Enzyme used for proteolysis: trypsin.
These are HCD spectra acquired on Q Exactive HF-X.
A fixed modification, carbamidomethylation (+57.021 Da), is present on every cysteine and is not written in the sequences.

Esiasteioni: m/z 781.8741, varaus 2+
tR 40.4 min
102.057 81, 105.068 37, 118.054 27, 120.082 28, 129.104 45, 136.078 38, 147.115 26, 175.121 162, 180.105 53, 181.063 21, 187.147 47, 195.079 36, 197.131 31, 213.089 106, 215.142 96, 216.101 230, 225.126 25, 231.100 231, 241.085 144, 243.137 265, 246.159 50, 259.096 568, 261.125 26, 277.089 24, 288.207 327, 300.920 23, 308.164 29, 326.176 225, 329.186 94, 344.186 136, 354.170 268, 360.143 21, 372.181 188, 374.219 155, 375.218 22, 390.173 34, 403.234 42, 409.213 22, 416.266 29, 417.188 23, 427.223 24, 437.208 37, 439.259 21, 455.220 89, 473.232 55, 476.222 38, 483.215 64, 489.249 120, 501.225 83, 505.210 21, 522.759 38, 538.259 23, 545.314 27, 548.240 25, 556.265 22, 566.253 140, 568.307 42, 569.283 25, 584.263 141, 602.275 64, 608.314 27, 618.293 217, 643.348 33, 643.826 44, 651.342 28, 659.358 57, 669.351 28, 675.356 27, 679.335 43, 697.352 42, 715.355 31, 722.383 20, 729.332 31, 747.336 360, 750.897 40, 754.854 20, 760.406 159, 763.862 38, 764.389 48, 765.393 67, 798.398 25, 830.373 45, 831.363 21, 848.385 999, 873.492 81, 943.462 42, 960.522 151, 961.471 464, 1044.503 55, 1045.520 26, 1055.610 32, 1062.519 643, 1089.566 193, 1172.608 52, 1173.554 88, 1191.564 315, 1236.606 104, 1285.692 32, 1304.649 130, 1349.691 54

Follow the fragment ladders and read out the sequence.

The precursor sits at m/z 781.8741 with charge 2+, so the neutral mass is 1561.734 Da.

y-ion ladder, read starting at the C-terminus, from H2O plus a proton (19.018):
y1 175.121: +156.103 = R
y2 246.159: +71.038 = A
y3 374.219: +128.060 = Q
y4 489.249: +115.030 = D
y5 618.293: +129.044 = E
y6 747.336: +129.043 = E
y7 848.385: +101.049 = T
y8 961.471: +113.086 = L/I
y9 1062.519: +101.048 = T
y10 1191.564: +129.045 = E
y11 1304.649: +113.085 = L/I
Between the last y ion and the whole peptide (MH+): 258.09 = maybe E + E

From a start of one proton (1.007), the b ions read from the N-terminal end:
b2 259.096: +258.089 = maybe E + E
b3 372.181: +113.085 = L/I
b4 501.225: +129.044 = E
b5 602.275: +101.050 = T
b6 715.355: +113.080 = L/I

These singly charged ions give only part of the sequence: <258.089>LETLTEEDQAR. L = Leu or Ile.

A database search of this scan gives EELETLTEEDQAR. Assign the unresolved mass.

The gap of 258.089 is EE, calculated 258.085.
The whole peptide comes to 1561.711 Da, against 1561.734 measured.

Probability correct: 0.99
Annotated peaks:
* 848.385 = y7+
* 1062.519 = y9+
* 259.096 = b2+
* 961.471 = y8+
* 747.336 = y6+
* 1191.564 = y10+
* 354.170 = b3-H2O+
* 243.137 = EL internal
* 231.100 = a2+
* 618.293 = y5+
* 372.181 = b3+
* 175.121 = y1+
* 374.219 = y3+
* 241.085 = b2-H2O+
* 584.263 = b5-H2O+
* 344.186 = a3+
* 1304.649 = y11+
* 489.249 = y4+
* 215.142 = TL internal
* 1173.554 = y10-H2O+
* 501.225 = b4+
* 102.057 = a1+
* 483.215 = b4-H2O+
* 602.275 = b5+
* 473.232 = a4+
* 1044.503 = y9-H2O+
* 246.159 = y2+
* 187.147 = TL-CO internal
* 830.373 = y7-H2O+
* 643.826 = y11-H2O++
* 943.462 = y8-H2O+
* 697.352 = b6-H2O+
* 522.759 = y9-H2O++
* 197.131 = TL-H2O internal
* 729.332 = y6-H2O+
* 715.355 = b6+
* 798.398 = b7-H2O+
* 225.126 = EL-H2O internal
* 831.363 = y7-NH3+
* 360.143 = TEE internal